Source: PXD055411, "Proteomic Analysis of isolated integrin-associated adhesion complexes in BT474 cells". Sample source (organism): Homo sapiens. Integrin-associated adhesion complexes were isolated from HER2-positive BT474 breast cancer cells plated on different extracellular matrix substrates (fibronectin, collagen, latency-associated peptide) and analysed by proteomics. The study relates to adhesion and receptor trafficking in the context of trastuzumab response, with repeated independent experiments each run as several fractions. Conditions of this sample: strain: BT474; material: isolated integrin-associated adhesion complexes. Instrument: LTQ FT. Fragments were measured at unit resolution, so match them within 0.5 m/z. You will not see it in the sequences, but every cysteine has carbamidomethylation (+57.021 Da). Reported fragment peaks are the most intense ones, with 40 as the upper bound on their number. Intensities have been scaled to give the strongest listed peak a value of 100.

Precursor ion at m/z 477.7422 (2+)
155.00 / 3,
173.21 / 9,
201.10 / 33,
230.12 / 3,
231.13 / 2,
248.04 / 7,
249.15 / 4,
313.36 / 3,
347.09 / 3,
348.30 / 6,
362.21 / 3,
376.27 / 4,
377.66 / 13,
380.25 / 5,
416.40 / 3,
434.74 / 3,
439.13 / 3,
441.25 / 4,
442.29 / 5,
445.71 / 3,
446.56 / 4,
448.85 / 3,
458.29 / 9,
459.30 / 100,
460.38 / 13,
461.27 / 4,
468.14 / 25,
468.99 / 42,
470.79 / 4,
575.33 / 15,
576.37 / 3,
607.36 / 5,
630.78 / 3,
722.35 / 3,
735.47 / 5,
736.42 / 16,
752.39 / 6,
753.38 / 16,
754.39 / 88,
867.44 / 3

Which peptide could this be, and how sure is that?
#1 SP[+15.9949]EYLTTK	0.95

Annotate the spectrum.
248.04 (y2) | 313.36 (y5++) | 754.39 (y6) | 377.66 (y6++) | 867.44 (y7) | 201.10 (b2) | 230.12 (y2-H2O) | 607.36 (y5-H2O) | 736.42 (y6-H2O) | 173.21 (a2) | 468.99 (precursor-H2O++)

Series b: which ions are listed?
b2.

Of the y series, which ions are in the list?
y2, y5, y6 and y7.

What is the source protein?
Coiled-coil domain-containing protein 157 (CCDC157, Q569K6), residues 162 to 169.